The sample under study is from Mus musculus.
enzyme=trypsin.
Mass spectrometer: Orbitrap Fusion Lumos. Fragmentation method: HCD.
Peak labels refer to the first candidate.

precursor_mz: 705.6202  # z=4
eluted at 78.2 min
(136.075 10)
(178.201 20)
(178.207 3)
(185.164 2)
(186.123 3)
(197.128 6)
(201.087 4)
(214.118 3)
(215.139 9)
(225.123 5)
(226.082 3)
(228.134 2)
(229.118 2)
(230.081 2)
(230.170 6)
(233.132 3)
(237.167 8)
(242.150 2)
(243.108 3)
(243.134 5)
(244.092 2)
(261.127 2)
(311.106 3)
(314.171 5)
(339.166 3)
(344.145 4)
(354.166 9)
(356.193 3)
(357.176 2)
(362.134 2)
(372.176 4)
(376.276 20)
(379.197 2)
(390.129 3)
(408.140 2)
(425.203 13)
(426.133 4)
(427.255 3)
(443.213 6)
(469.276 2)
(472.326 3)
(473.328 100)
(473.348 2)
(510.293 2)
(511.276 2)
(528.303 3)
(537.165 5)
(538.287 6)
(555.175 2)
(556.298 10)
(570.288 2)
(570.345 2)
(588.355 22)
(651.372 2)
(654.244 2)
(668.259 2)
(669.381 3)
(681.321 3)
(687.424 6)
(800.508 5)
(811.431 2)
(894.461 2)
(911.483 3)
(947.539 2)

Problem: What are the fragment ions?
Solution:
* 136.075 = Y immonium
* 186.123 = int. NV-28
* 201.087 = int. EA
* 214.118 = int. NV
* 215.139 = a2
* 225.123 = b2-18
* 226.082 = int. EN-18
* 228.134 = int. NL
* 229.118 = int. VE
* 230.170 = tag ion
* 233.132 = int. M[+15.9949]L-28
* 237.167 = y2(2+)
* 242.150 = int. IQ
* 243.108 = int. QN
* 243.134 = b2
* 244.092 = int. EN
* 261.127 = int. M[+15.9949]L
* 311.106 = int. YM[+15.9949]
* 314.171 = int. LEA
* 339.166 = int. NLE-18
* 344.145 = int. VED
* 354.166 = b3-18
* 356.193 = int. IQN
* 357.176 = int. NLE
* 372.176 = b3
* 376.276 = y1
* 390.129 = int. EDY-18
* 408.140 = int. EDY
* 425.203 = b4-18
* 426.133 = int. DYM[+15.9949]
* 427.255 = int. LEAL
* 443.213 = b4
* 469.276 = int. LIQN
* 473.328 = y2
* 528.303 = a5
* 538.287 = b5-18
* 555.175 = int. EDYM[+15.9949]
* 556.298 = b5
* 570.345 = y3-18
* 588.355 = y3
* 651.372 = b6-18
* 669.381 = b6
* 687.424 = y4
* 800.508 = y5
* 894.461 = b8-17
* 911.483 = b8
* 947.539 = y6

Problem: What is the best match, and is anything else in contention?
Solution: ELEALIQNLENVVEDYM[+15.9949]LVDPK[+229.1629]
Confidence in the match: 0.99
Next best: none

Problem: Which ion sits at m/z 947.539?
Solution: The signal at m/z 947.539 is annotated y6: the last 6 residues (MLVDPK), charge 1+.

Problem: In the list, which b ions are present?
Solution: b2, b3, b4, b5, b6 and b8.

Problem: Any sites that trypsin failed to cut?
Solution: No missed cleavages.

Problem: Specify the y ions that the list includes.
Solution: y1, y2, y3, y4, y5 and y6.